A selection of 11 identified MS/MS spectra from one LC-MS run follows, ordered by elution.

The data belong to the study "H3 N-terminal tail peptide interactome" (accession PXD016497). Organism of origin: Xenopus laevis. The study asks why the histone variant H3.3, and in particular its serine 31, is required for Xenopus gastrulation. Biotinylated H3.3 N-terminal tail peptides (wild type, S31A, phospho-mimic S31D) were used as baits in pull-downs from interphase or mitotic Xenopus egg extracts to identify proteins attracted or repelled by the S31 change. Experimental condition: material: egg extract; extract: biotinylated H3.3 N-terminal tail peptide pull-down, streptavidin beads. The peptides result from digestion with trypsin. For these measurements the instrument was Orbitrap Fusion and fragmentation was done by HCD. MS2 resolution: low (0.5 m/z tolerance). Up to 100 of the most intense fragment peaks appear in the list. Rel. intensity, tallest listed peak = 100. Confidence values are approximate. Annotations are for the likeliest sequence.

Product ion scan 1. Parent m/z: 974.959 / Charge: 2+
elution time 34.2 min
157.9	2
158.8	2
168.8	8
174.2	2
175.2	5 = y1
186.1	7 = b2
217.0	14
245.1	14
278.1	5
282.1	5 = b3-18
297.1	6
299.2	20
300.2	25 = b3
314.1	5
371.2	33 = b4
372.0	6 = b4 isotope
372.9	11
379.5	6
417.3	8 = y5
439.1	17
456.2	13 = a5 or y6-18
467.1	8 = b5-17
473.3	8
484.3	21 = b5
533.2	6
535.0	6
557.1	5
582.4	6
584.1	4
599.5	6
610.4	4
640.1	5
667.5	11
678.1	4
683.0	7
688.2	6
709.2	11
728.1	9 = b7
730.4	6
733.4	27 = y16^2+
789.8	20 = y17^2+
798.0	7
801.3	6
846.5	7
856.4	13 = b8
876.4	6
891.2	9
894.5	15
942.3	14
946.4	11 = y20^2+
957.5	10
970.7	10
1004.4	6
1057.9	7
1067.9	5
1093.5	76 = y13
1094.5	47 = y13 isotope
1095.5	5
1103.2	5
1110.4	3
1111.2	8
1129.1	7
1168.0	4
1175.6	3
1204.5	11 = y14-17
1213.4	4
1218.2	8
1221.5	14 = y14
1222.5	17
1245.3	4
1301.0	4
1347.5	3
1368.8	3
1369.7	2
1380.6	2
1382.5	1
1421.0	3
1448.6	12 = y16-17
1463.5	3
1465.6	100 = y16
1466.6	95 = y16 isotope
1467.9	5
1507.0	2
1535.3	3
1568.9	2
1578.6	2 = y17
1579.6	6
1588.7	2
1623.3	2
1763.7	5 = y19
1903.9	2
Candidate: GQNALPFQPSSSSSSGGGGAR
Match probability: 0.99
Molecular formula: C79H125N27O31 | Monoisotopic mass: 1947.9035 Da | Matched intensity: 58% | Precursor neutral mass: 1947.903 Da

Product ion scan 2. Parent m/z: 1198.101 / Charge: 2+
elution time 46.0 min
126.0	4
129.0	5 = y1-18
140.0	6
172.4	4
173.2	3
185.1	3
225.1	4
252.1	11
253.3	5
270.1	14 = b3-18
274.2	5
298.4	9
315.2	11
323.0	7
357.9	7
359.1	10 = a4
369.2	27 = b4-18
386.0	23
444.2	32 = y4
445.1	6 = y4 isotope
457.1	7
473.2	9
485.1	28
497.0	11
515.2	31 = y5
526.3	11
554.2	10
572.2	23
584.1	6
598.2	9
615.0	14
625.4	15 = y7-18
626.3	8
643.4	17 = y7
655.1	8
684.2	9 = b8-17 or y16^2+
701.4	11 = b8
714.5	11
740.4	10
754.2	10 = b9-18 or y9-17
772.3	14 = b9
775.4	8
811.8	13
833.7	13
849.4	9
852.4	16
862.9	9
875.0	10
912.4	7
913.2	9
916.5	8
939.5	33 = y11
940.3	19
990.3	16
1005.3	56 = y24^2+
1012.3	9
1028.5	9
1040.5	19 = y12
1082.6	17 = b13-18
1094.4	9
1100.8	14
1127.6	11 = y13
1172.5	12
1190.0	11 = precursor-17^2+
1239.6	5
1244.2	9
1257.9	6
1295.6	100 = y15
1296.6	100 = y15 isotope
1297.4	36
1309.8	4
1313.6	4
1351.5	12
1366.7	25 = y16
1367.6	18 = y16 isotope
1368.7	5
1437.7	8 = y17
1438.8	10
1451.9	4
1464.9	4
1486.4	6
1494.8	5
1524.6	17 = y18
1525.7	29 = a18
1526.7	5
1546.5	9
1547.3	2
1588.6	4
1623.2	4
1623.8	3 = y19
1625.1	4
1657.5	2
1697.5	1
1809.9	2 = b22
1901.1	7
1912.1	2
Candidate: LSSVPCGGAVSAAPASTPAAGGAAPAEK
Match probability: 0.98
Molecular formula: C101H167N29O36S | Monoisotopic mass: 2394.1849 Da | Matched intensity: 52% | Precursor neutral mass: 2394.187 Da

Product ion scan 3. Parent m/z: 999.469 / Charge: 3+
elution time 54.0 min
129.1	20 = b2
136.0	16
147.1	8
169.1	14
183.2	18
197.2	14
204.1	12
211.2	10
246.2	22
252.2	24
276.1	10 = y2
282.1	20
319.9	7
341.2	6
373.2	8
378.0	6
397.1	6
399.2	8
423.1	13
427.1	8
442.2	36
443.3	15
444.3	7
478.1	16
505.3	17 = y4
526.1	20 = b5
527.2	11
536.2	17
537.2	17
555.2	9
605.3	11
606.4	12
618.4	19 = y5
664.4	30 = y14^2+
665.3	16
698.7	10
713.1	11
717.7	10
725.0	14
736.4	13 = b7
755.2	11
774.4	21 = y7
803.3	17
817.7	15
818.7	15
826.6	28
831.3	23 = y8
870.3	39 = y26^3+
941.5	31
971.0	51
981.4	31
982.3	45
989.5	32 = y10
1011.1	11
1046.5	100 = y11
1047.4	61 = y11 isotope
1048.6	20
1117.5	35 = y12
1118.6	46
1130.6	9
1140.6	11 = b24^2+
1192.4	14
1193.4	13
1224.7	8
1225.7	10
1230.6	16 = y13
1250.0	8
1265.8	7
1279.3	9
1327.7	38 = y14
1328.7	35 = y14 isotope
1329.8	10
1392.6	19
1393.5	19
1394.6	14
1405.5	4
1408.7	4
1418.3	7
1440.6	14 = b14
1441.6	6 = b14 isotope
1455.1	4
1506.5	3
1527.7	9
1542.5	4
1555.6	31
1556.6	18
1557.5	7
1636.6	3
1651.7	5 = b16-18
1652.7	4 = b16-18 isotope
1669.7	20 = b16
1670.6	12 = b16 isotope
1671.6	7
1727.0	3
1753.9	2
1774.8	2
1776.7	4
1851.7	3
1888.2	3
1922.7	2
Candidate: AGEMHPLTDQSGSENDPLAGGTGGVIQTTR
Match probability: 0.99
Molecular formula: C122H198N38O48S | Monoisotopic mass: 2995.3941 Da | Matched intensity: 37% | Precursor neutral mass: 2995.385 Da

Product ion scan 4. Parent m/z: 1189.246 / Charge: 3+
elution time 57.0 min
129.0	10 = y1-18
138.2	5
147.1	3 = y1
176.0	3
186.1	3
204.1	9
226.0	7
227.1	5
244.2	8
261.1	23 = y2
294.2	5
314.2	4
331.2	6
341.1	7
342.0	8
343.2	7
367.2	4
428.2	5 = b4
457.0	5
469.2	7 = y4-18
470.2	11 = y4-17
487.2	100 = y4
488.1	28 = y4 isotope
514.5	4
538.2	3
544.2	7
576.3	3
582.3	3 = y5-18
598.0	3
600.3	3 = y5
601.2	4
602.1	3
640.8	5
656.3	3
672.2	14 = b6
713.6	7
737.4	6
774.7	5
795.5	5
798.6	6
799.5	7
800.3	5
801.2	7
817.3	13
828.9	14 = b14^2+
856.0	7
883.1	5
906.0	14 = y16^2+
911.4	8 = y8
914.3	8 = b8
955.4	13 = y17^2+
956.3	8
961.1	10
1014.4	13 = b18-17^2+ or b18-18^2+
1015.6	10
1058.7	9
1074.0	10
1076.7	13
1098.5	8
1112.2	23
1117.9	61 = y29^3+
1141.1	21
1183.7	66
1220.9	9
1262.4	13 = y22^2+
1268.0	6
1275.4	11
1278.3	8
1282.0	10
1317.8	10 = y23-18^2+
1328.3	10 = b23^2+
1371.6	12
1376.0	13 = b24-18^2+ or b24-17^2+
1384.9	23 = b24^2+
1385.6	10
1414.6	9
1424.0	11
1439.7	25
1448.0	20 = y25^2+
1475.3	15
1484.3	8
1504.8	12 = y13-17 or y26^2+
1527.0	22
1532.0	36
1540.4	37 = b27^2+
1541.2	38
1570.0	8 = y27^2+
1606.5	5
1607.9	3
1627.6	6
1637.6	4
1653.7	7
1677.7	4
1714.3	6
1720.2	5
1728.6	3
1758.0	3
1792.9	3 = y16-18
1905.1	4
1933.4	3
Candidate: KSPDEDQNEDQELQVTSTVRPEEIPTIPENK
Match probability: 0.98
Molecular formula: C149H241N41O60 | Monoisotopic mass: 3564.7067 Da | Matched intensity: 43% | Precursor neutral mass: 3564.716 Da

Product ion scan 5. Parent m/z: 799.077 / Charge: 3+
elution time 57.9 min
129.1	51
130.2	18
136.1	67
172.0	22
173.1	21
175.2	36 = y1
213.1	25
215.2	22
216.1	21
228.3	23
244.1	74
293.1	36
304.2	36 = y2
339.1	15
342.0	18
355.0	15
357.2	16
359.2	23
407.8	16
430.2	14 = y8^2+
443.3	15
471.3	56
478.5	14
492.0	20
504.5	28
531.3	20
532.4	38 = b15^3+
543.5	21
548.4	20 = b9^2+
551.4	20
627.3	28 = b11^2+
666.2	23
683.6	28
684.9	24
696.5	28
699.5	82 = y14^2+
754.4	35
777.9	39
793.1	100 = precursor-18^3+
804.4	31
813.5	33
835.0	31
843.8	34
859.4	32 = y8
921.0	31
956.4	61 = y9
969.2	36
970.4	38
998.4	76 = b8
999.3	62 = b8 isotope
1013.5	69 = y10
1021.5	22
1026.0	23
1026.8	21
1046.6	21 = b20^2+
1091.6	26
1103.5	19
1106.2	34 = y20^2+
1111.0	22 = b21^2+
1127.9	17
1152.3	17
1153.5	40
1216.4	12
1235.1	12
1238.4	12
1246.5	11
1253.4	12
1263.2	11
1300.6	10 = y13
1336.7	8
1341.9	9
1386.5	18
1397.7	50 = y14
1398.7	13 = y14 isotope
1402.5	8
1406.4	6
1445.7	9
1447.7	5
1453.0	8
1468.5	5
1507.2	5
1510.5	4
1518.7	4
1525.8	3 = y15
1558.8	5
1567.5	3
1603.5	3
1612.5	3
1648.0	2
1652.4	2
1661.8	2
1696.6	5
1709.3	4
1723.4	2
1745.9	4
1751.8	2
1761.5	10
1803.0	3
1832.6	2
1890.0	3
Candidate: [+42.0106]-AAPVRFWKPGTEGPGANIAEER
Match probability: 0.98
Molecular formula: C107H163N31O32 | Monoisotopic mass: 2394.2080 Da | Matched intensity: 35% | Precursor neutral mass: 2394.209 Da

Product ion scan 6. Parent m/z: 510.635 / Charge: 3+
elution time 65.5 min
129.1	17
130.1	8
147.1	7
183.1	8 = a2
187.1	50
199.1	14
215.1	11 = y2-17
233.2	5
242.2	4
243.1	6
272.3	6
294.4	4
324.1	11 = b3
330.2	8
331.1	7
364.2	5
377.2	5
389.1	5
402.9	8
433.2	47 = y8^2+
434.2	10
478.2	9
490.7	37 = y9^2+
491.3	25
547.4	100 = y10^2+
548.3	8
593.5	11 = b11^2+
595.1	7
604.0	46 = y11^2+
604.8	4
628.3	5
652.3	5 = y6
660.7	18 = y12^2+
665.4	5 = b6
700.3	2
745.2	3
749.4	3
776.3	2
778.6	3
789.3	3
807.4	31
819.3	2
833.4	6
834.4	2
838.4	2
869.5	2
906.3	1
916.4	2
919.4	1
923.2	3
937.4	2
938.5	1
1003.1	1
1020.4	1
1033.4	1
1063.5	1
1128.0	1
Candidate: [-17.0265]-QVLIIDGRGHLLGR
Match probability: 0.99
Molecular formula: C68H116N22O18 | Monoisotopic mass: 1528.8838 Da | Matched intensity: 49% | Precursor neutral mass: 1528.883 Da

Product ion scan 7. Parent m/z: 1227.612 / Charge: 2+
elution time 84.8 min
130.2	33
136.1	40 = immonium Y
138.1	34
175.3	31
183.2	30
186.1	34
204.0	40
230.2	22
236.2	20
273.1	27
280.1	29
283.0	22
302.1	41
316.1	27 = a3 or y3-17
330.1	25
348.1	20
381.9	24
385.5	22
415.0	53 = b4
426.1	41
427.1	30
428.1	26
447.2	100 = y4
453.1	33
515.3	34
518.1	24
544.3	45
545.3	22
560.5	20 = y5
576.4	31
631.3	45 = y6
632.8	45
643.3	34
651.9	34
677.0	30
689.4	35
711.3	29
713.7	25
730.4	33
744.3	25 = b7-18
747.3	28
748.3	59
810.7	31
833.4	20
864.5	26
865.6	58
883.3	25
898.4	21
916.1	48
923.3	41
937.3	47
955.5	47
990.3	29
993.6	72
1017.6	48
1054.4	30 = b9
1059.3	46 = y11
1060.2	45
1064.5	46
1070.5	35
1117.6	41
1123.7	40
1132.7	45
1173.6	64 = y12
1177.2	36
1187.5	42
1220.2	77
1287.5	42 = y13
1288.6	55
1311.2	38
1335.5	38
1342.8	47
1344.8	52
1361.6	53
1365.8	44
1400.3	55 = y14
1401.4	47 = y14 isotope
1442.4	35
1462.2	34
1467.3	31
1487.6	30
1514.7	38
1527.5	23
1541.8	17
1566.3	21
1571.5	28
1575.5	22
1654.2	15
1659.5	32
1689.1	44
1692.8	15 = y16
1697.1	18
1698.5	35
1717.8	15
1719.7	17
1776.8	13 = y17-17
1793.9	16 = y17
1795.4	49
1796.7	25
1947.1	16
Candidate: LTEAFVTEYLNNGNAADAINSVK
Match probability: 0.99
Molecular formula: C107H168N28O38 | Monoisotopic mass: 2453.2074 Da | Matched intensity: 18% | Precursor neutral mass: 2453.209 Da

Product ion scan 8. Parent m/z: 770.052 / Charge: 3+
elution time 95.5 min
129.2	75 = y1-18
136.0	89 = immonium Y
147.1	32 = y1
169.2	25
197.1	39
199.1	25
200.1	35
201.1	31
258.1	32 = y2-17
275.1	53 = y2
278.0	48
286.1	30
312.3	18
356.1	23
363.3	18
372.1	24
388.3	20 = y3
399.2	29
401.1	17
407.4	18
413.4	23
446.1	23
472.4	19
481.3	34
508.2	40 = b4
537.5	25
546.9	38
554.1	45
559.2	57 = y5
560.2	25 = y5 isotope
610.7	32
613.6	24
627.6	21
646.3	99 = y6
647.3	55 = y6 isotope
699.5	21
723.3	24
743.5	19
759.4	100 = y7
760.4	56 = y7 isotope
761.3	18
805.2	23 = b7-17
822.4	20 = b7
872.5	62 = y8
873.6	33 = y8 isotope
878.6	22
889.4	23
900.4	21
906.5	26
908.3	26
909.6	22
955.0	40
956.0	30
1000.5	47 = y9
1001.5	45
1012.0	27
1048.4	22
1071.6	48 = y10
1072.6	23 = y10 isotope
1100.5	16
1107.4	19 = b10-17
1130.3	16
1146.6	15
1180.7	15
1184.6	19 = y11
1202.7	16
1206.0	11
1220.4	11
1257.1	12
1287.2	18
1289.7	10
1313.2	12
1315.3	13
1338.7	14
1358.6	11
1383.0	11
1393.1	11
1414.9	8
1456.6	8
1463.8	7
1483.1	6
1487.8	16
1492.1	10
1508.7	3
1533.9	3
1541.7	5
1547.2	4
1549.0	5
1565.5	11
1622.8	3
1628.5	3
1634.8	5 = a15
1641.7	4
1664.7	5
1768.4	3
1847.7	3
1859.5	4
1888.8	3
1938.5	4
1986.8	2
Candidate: [+42.0106]-SYNTGQESSQLAQIISGNIQK
Match probability: 0.99
Molecular formula: C97H158N28O37 | Monoisotopic mass: 2307.1343 Da | Matched intensity: 43% | Precursor neutral mass: 2307.134 Da

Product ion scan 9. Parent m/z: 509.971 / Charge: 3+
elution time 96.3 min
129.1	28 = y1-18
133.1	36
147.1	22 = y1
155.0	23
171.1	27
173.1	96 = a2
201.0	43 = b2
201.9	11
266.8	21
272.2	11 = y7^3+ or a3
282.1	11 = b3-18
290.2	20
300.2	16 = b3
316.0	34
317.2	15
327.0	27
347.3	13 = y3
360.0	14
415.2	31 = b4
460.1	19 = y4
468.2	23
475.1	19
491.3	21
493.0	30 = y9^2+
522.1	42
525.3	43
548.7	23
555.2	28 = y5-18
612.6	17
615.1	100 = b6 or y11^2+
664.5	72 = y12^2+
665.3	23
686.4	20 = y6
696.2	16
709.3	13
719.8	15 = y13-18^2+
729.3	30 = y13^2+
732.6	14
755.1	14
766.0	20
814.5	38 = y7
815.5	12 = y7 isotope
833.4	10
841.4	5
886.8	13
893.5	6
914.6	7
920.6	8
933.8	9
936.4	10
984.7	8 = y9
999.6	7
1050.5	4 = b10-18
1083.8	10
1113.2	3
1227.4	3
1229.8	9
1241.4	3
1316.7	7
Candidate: AEVDEAVKLLLSLK
Match probability: 0.99
Molecular formula: C69H122N16O22 | Monoisotopic mass: 1526.8920 Da | Matched intensity: 51% | Precursor neutral mass: 1526.891 Da

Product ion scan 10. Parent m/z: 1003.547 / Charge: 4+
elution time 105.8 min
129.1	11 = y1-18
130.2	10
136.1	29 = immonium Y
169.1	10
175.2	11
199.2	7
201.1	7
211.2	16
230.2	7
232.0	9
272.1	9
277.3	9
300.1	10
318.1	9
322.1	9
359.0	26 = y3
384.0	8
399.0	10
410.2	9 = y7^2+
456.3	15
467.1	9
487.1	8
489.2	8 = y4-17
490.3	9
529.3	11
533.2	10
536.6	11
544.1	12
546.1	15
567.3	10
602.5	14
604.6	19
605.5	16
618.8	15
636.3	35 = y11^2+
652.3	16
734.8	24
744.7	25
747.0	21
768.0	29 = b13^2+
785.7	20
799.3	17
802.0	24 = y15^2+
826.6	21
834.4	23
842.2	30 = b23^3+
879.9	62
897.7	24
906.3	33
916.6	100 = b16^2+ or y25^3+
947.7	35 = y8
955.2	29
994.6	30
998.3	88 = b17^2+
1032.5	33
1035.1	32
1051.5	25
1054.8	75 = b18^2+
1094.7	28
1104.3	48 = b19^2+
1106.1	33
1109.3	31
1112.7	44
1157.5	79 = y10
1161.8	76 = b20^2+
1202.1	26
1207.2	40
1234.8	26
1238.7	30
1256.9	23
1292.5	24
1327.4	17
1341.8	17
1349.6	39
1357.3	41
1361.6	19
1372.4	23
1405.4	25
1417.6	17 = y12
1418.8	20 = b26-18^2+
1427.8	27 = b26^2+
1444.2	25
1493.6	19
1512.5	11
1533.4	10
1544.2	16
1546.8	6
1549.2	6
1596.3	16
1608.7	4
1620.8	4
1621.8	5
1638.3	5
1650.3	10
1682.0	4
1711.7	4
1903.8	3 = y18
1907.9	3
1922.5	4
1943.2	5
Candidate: QLRAQEIAIQNRLPTVYLVDSGGAFLPLQAELFPDK
Match probability: 0.90
Molecular formula: C183H292N48O53 | Monoisotopic mass: 4010.1629 Da | Matched intensity: 36% | Precursor neutral mass: 4010.159 Da

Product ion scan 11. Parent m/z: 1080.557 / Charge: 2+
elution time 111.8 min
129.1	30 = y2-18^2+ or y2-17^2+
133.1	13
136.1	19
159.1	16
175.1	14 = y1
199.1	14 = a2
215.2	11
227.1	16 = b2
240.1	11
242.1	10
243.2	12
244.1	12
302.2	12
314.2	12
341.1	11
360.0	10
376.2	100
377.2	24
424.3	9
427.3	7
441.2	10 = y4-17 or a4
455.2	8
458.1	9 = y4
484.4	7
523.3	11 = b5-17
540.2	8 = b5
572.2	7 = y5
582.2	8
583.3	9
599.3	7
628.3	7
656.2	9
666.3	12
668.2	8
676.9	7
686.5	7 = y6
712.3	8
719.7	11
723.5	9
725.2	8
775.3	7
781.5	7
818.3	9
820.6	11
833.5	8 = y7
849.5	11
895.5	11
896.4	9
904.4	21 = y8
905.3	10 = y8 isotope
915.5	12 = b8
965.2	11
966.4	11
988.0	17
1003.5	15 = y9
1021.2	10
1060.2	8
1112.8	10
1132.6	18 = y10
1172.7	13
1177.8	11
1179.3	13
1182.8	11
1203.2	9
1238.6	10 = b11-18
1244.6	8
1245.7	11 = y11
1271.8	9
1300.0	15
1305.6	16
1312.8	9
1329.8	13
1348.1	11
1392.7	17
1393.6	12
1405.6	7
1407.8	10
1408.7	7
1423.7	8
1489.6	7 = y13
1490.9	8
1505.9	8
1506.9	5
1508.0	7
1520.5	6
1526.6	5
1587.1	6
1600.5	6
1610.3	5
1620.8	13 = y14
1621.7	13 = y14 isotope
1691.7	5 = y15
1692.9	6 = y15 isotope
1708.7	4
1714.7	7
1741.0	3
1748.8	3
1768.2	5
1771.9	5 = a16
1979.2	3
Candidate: LLLEAMDELEVAFNNPSVR
Match probability: 0.90
Molecular formula: C95H154N24O31S | Monoisotopic mass: 2159.0933 Da | Matched intensity: 26% | Precursor neutral mass: 2159.099 Da